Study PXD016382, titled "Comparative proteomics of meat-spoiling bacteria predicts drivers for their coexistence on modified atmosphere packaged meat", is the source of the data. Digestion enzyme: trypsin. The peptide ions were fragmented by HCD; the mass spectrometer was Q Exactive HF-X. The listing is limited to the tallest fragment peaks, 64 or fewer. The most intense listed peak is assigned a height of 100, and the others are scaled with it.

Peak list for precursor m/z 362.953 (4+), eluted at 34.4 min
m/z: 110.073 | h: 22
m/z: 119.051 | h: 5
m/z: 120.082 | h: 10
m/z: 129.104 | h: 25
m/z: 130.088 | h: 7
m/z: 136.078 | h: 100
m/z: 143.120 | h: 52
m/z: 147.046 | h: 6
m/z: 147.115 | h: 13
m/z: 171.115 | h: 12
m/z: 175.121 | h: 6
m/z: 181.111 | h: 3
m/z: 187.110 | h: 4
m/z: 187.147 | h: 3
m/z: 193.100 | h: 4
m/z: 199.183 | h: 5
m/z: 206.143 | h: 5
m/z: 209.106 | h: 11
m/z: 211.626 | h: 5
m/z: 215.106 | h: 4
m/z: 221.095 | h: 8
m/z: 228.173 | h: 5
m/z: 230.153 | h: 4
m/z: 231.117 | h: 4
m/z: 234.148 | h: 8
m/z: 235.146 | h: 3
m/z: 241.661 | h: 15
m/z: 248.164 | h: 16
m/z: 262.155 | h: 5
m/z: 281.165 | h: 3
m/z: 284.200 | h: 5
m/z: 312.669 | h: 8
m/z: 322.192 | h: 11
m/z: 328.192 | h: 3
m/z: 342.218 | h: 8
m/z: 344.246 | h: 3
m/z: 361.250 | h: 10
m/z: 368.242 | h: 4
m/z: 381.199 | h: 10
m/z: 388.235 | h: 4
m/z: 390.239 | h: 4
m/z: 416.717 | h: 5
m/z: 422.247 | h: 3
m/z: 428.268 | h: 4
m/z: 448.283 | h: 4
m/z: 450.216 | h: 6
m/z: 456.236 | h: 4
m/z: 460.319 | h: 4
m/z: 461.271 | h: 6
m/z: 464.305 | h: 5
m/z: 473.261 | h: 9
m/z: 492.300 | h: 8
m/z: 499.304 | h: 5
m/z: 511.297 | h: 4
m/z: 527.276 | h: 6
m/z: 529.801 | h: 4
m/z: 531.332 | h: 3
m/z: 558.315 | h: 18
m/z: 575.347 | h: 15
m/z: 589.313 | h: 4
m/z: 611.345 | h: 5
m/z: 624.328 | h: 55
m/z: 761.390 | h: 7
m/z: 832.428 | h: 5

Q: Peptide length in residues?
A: 14 residues in total.

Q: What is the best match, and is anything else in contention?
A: AVYGLIAHPAGHSR
Reliability: confident, 99%
Runners-up: -

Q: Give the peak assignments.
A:
110.073: H immonium
136.078: Y immonium
143.120: a2
171.115: b2
175.121: y1
181.111: int AH-CO
193.100: int YG-CO
209.106: int AH
221.095: int YG
262.155: y2
284.200: int GLI
312.669: y6 2+
322.192: int IAH
381.199: y7 2+
416.717: y8 2+
450.216: int PAGHS
456.236: y4
473.261: y9 2+
527.276: y5
529.801: y10 2+
558.315: y11 2+
624.328: y6
761.390: y7
832.428: y8
Probable co-eluting peptide: VKNPADVLTK/3 at m/z 362.22, with y1 147.115, b2 228.173, y2 248.164, b3 342.218, y3 361.250, y4 460.319, y5 575.347